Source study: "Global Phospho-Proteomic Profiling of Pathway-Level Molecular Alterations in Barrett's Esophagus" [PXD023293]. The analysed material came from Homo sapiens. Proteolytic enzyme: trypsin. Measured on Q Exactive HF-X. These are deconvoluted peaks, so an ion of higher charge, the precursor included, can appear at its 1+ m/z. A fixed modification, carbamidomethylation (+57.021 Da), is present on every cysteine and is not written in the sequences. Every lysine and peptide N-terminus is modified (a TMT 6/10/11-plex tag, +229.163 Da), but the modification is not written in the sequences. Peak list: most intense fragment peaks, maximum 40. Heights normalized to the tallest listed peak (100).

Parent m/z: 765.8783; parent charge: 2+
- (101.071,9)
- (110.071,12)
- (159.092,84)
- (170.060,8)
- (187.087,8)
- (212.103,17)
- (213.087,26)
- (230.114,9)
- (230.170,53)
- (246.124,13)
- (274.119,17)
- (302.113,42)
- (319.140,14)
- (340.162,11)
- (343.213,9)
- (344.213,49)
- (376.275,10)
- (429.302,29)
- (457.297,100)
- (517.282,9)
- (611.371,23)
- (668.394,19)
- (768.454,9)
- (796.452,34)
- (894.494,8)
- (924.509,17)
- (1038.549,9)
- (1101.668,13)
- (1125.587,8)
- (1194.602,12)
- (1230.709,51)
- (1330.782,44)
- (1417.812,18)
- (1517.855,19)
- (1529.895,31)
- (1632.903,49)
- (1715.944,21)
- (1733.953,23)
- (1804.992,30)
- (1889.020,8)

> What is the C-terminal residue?
Asparagine (N)

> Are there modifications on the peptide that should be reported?
Modifications to report: none.

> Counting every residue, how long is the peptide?
It has 12 residues.

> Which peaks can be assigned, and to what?
319.140 -> y2 +WN; 344.213 -> b1 +N; 457.297 -> b2 +L; 611.371 -> b4 +PG; 668.394 -> b5 +G; 796.452 -> b6 +Q; 924.509 -> b7 +Q; 1038.549 -> b8 +N; 1125.587 -> b9 +S; 302.113 -> y2-NH3; 1194.602 -> b10-H2O; 429.302 -> a2; 768.454 -> a6; 212.103 -> internal PGG; 246.124 -> internal SW-CO; 274.119 -> internal SW; 340.162 -> internal PGGQ; 101.071 -> Imm-Q; 159.092 -> Imm-W; 230.170 -> whole tag

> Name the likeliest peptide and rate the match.
NLPGGQQNSSWN
Probability: 99%

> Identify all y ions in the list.
y2.

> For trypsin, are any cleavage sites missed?
Zero missed sites.

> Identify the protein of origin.
Catenin delta-1 (CTNND1, O60716), residues 758 to 769.